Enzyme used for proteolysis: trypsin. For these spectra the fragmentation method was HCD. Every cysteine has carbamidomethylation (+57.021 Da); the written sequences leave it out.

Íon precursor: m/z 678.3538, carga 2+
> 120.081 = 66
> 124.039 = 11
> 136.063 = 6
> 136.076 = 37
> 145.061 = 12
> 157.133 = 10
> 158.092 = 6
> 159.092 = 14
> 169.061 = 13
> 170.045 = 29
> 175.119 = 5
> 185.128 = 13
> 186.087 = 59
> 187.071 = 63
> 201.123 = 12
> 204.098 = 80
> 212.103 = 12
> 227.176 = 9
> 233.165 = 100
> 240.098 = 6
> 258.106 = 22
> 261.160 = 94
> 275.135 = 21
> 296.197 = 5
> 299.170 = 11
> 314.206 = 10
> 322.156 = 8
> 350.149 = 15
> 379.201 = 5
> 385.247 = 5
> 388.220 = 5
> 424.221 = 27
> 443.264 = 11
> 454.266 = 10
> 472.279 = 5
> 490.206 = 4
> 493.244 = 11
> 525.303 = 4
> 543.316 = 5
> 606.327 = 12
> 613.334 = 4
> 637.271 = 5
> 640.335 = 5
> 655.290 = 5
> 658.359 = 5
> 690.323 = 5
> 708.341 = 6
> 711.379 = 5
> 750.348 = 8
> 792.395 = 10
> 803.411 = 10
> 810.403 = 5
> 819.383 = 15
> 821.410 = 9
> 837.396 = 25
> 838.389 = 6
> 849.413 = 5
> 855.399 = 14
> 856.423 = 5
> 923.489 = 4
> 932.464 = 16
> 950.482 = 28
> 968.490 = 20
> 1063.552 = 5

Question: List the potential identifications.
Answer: IFYWGTSLLANA [very strong]

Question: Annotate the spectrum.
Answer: 120.081 (imm. F), 136.076 (imm. Y), 157.133 (int. LA-CO), 159.092 (imm. W), 185.128 (int. LA), 186.087 (y2-H2O), 187.071 (y2-NH3), 201.123 (int. SL), 204.098 (y2), 227.176 (int. LL), 233.165 (a2), 258.106 (y3-NH3), 261.160 (b2), 275.135 (y3), 296.197 (int. SLL-H2O), 299.170 (int. LAN), 314.206 (int. SLL), 322.156 (int. YW-CO), 350.149 (int. YW), 385.247 (int. SLLA), 388.220 (y4), 424.221 (b3), 837.396 (b7-H2O), 855.399 (b7), 950.482 (b8-H2O), 968.490 (b8), 1063.552 (b9-H2O)

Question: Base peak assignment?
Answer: At m/z 233.165 the ion is a2, which denotes the first 2 residues (IF), charge 1+, minus CO.

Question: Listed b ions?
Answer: b2, b3, b7 and b8.

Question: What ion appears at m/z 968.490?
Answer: The peak at m/z 968.490 is b8: the first 8 residues (IFYWGTSL), charge 1+.

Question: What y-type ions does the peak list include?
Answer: y2, y3 and y4.